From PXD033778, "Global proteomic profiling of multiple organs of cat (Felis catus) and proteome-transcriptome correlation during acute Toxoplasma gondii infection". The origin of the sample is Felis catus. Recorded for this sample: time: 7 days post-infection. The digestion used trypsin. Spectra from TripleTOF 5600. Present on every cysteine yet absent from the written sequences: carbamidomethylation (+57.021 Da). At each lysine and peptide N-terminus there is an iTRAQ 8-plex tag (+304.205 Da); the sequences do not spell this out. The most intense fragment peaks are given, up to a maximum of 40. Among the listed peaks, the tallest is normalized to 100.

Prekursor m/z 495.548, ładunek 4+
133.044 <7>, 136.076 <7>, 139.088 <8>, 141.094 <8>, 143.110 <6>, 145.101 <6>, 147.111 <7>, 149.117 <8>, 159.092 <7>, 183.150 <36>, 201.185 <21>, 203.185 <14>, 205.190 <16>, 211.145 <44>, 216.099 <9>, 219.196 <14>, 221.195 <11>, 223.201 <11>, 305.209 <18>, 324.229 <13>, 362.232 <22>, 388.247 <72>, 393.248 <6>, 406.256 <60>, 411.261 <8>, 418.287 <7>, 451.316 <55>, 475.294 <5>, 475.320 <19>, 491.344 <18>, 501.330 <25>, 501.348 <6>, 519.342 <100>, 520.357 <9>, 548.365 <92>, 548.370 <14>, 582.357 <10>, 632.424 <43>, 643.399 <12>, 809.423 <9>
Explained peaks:
451.316  y1
548.370  y2
406.256  b1
519.342  b2
632.424  b3
501.330  b2-H2O
491.344  a2
324.229  int(IIP)
411.261  int(PLIS)
133.044  imm. C(cam)
305.209  whole tag
Sequences that fit: {"TIIPLISQCTPK": "good, 90%"}
Modified residues: only the fixed ones | Monoisotopic mass: 1978.1746 Da | Matched intensity: 42% | Protein: Malate dehydrogenase, mitochondrial (MDH2, K0J107) | Position in protein: 204-215